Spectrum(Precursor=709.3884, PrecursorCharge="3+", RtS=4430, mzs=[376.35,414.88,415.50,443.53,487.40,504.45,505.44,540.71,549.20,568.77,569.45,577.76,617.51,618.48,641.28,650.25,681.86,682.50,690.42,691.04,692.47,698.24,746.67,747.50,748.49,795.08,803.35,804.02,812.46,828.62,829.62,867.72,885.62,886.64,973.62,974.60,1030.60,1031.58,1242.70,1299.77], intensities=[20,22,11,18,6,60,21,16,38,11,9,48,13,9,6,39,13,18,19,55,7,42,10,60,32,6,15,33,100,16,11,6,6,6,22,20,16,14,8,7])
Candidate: [TMT6plex]-SSITEPEGPNGPNIQK[TMT6plex] (almost certain)
Formula: C86[13C]8H154N22[15N]2O31 | Precursor error: +0.6 ppm | Share of listed intensity explained: 56% | Protein: Apoptosis-stimulating of p53 protein 2 (TP53BP2, Q13625) | Observed mass: 2125.143 Da
Peak assignments: {"376.35": "y1", "504.45": "y2", "617.51": "y3", "828.62": "y5", "414.88": "y5^2", "885.62": "y6", "443.53": "y6^2", "549.20": "y8^2", "577.76": "y9^2", "690.42": "y11^2", "747.50": "b5", "973.62": "b7", "1030.60": "b8", "650.25": "b11^2", "698.24": "b12^2", "746.67": "b13-H2O^2 or y12-NH3^2", "505.44": "y2+i", "748.49": "b5+i"}

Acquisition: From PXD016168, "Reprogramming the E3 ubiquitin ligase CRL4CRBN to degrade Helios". The sample was sourced from Homo sapiens. Conditions of this sample: run type: fraction series; strain: Jurkat; material: cells; health: T-cell acute lymphoblastic leukemia cell line; time: 4 hours; tmt channels: vehicle (DMSO) x3, ALV1 1 µM, ALV2 1 µM; fraction: 19. Digested with trypsin. Instrument used: Orbitrap Fusion Lumos. Fragmentation used: CID. Fragments were measured at unit resolution, so match them within 0.5 m/z.